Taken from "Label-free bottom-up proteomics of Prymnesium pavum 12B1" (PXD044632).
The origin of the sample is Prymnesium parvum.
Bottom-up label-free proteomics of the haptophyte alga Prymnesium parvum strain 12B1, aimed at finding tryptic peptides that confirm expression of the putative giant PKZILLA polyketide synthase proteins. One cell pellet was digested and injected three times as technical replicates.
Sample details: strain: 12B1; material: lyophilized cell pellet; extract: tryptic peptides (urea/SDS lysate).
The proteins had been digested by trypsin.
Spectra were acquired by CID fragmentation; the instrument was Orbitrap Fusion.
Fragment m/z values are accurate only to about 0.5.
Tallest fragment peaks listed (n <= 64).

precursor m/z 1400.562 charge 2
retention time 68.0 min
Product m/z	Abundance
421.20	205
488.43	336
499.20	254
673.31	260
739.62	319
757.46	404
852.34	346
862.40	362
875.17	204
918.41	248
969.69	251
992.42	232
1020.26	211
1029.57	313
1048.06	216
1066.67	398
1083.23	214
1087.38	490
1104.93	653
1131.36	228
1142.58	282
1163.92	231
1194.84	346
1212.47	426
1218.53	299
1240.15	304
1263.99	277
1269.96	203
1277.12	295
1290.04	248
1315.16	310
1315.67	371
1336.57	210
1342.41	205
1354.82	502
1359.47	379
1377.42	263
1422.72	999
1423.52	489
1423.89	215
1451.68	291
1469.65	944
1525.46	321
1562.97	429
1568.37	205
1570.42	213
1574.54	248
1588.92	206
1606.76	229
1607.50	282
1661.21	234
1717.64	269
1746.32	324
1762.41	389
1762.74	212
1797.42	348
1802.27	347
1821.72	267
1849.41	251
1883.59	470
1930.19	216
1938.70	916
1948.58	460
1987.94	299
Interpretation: GTDEAEGSDGFQHGGEC(+57.02)VDIDSASMTK
Confidence: strong, 90%
Calculated monoisotopic mass: 2799.1236 Da
Bond coverage: 10 of 26
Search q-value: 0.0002
Stretches of unproven order: G1-D3, E4-A5, E6-D9, G10-Q12, G14-E16, V18-D19, D21-M25, T26-K27
Fragment ions: 1469.65: y14; 1938.70: y18; 1948.58: b19; 1066.67: y10; 862.40: b9; 852.34: y8; 739.62: y7; 1277.12: b25²⁺; 1451.68: y14-H2O; 1263.99: y24²⁺; 1717.64: b17-NH3; 1574.54: b16; 1163.92: y22²⁺; 1606.76: y15